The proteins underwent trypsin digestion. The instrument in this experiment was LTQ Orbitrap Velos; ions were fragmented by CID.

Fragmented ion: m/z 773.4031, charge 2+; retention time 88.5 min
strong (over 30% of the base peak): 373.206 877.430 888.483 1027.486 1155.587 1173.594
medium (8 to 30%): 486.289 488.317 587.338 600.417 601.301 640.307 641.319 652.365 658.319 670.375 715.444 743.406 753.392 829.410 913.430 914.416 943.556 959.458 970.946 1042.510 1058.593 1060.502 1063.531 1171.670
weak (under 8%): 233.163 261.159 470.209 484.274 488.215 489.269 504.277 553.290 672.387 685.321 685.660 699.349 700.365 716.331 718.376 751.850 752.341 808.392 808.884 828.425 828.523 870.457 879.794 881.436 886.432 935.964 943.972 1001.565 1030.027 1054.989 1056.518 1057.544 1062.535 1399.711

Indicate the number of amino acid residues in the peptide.
It contains 15 residues.

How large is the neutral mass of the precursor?
First m/z − 1.00728, then × 2: 1544.792 Da.

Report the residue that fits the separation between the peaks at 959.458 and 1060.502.
That is a gap of 101.044, so it matches threonine (T) (residue mass 101.048).

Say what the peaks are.
373.21	y3
470.21	b5-H2O
486.29	y4
488.22	b5
587.34	y5
640.31	b7-H2O
658.32	b7
700.37	y6-H2O
718.38	y6
753.39	b8-H2O
828.43	b9
888.48	y8
959.46	b10
1001.57	y9
1042.51	b11-H2O
1058.59	y10
1060.50	b11
1155.59	b12-H2O
1171.67	y11
1173.59	b12

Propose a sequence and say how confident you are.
{"GMGELGILGMTIPEK": "99%"}

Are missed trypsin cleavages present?
No missed cleavages.

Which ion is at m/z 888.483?
At m/z 888.483: y8, corresponding to the last 8 residues (LGMTIPEK), charge 1+.

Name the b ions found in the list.
b5, b7, b9, b10, b11 and b12.